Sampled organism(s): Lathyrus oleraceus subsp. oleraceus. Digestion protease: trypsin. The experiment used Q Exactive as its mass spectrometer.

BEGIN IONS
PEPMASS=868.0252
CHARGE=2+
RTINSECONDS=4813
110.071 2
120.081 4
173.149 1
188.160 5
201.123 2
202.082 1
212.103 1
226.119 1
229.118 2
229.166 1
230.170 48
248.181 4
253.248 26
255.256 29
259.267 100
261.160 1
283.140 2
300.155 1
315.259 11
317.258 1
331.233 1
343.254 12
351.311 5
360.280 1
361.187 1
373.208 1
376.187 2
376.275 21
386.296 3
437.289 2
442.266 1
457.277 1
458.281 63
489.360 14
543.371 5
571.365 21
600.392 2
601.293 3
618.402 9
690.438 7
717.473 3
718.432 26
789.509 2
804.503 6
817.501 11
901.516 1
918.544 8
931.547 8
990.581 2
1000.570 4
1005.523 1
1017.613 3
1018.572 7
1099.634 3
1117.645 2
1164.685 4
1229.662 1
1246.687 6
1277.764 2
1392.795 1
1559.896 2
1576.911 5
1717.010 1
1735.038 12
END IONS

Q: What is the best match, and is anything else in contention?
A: [TMT6plex]-LDIFVNSVEIK[TMT6plex]
Reliability: 0.99

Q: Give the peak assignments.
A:
- y1, 376.28
- y2, 489.36
- y3, 618.40
- y4, 717.47
- y5, 804.50
- y6, 918.54
- y7, 1017.61
- y8, 1164.69
- y9, 1277.76
- y10, 1392.80
- b1, 343.25
- b2, 458.28
- b3, 571.37
- b4, 718.43
- b5, 817.50
- b6, 931.55
- b7, 1018.57
- b8, 1117.65
- b9, 1246.69
- y3-18, 600.39
- y6-17, 901.52
- b7-18, 1000.57
- b8-18, 1099.63
- b9-17, 1229.66
- a1, 315.26
- a3, 543.37
- a4, 690.44
- a5, 789.51
- a7, 990.58
- p, 1735.04
- int(DI-28), 201.12
- int(NS), 202.08
- int(DI), 229.12
- int(IF), 261.16
- int(FVN), 361.19
- int(DIF), 376.19
- F immonium, 120.08
- tag ion, 230.17

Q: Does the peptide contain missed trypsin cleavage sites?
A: None.

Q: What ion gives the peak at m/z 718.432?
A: The annotation at m/z 718.432 is b4, which stands for the first 4 residues (LDIF), charge 1+.

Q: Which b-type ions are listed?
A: b1, b2, b3, b4, b5, b6, b7, b8 and b9.

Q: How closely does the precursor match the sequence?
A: Expected m/z 868.0239; deviation +1.5 ppm.